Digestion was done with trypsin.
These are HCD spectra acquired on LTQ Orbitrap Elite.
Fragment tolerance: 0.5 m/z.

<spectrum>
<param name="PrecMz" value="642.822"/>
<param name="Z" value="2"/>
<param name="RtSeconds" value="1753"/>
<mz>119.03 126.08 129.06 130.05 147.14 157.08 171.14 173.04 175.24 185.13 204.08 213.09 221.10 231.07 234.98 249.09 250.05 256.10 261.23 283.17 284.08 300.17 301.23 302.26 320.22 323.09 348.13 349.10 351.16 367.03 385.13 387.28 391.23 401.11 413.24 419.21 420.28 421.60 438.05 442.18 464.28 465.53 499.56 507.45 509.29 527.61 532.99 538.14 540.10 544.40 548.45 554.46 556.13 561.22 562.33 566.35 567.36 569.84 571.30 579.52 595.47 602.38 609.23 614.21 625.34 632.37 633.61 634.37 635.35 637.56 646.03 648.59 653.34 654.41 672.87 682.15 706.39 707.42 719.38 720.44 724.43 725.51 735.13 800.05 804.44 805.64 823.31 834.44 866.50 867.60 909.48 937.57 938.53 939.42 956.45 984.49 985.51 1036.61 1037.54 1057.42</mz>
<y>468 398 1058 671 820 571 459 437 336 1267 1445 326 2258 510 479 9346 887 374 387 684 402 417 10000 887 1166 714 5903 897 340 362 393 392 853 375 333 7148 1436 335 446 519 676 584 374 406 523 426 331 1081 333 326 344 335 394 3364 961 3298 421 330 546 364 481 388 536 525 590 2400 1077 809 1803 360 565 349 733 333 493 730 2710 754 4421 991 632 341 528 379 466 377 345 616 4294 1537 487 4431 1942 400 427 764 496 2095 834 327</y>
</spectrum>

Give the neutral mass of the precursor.
That works out to 1283.629 Da: (m/z − 1.00728) × 2.

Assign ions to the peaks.
147.14 -> y1 +K, 204.08 -> y2 +G, 301.23 -> y3 +P, 464.28 -> y4 +Y, 561.22 -> y5 +P, 632.37 -> y6 +A, 719.38 -> y7 +S, 866.50 -> y8 +F, 937.57 -> y9 +A, 1036.61 -> y10 +V, 249.09 -> b2 +(pyro)-QH, 348.13 -> b3 +V, 419.21 -> b4 +A, 566.35 -> b5 +F, 653.34 -> b6 +S, 724.43 -> b7 +A, 984.49 -> b9 +PY, 129.06 -> y1-H2O, 283.17 -> y3-H2O, 231.07 -> b2-H2O, 401.11 -> b4-H2O, 635.35 -> b6-H2O, 706.39 -> b7-H2O, 804.44 -> b8-NH3, 221.10 -> a2, 320.22 -> a3, 391.23 -> a4, 625.34 -> a6, 956.45 -> a9, 420.28 -> b4 isotope, 562.33 -> y5 isotope, 567.36 -> b5 isotope, 654.41 -> b6 isotope, 720.44 -> y7 isotope, 725.51 -> b7 isotope, 867.60 -> y8 isotope, 938.53 -> y9 isotope, 985.51 -> b9 isotope, 1037.54 -> y10 isotope

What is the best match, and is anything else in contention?
(pyro)-QHVAFSAPYPGK
Posterior probability: 0.99

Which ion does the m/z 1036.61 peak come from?
The ion y10 gives the peak at m/z 1036.61; it corresponds to the last 10 residues (VAFSAPYPGK), charge 1+.

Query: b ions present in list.
b2, b3, b4, b5, b6, b7 and b9.

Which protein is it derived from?
TIGR00266 family protein (Ccel_2602, B8I6T8, Ruminiclostridium cellulolyticum), residues 77 to 88.